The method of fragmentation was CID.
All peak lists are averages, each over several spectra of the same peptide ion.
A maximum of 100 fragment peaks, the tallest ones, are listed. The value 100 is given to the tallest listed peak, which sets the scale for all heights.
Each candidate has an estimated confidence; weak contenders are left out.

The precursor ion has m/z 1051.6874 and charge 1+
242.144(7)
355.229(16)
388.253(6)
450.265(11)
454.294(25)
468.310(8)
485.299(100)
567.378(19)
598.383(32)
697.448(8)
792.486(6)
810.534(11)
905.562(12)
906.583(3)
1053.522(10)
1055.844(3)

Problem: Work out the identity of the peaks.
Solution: 388.25 = y3+ +QLK, 485.30 = y4+ +P, 598.38 = y5+ +L, 697.45 = y6+ +V, 810.53 = y7+ +L, 242.14 = b3+ +AVA, 355.23 = b4+ +L, 454.29 = b5+ +V, 567.38 = b6+ +L, 792.49 = b8+ +PQ, 905.56 = b9+ +L

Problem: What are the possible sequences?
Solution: AVALVLPQLK (99%)